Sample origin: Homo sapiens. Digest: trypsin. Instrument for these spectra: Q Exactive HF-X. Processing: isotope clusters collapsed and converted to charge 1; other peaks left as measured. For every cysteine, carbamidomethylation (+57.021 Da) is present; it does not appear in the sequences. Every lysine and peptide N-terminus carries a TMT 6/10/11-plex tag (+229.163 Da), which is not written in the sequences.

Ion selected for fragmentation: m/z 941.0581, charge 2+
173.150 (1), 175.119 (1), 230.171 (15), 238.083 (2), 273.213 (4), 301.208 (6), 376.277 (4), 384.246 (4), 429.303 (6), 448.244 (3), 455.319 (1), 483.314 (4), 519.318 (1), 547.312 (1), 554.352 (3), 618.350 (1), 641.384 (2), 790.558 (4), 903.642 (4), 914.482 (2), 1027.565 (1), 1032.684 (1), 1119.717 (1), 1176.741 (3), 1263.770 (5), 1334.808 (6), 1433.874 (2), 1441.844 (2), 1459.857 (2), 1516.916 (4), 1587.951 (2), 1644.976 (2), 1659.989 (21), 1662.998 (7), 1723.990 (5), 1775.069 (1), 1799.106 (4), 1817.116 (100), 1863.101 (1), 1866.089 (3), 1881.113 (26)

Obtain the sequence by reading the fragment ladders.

The neutral mass calculated from the precursor m/z 941.0581 and charge 2+ is 1880.102 Da.

y fragments, read from the C-terminus, starting with one water and one proton (19.018):
y1 376.277: +357.259 = K(+229.16)
y3 790.558: +414.281 = perhaps G + K(+229.16) (order unknown)
y4 903.642: +113.084 = L/I
y5 1032.684: +129.042 = E
y6 1119.717: +87.033 = S
y7 1176.741: +57.024 = G
y8 1263.770: +87.029 = S
y9 1334.808: +71.038 = A
y10 1433.874: +99.066 = V
Last y ion to whole peptide (MH+): 447.23 = perhaps A + M(+15.99), or M + S, after taking off the terminal +229.16 (order unknown)

We read the b series from the N-terminus, starting from a proton (1.007):
b1 301.208: +300.201 = A with the terminal +229.16
b2 448.244: +147.036 = M(+15.99)
b3 547.312: +99.068 = V
b4 618.350: +71.038 = A

Result: AM[+15.9949]VASGSEL(414.281 Da)K, incomplete where a mass is shown. Any L could be I.

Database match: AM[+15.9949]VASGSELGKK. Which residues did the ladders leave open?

414.281 Da is GK[+229.1629], whose residues add up to 414.279.
Its calculated mass is 1880.101 Da, and the precursor gives 1880.102.

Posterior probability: 99%
Labelled peaks: 230.171 -> intact tag, 273.213 -> a1, 301.208 -> b1, 376.277 -> y1, 384.246 -> b2-CH4SO, 448.244 -> b2, 483.314 -> b3-CH4SO, 519.318 -> a3, 547.312 -> b3, 554.352 -> b4-CH4SO, 618.350 -> b4, 641.384 -> b5-CH4SO, 790.558 -> y3, 903.642 -> y4, 914.482 -> b8-CH4SO, 1027.565 -> b9-CH4SO, 1032.684 -> y5, 1119.717 -> y6, 1176.741 -> y7, 1263.770 -> y8, 1334.808 -> y9, 1433.874 -> y10, 1441.844 -> b11-CH4SO, 1516.916 -> y11-CH4SO, 1881.113 -> parent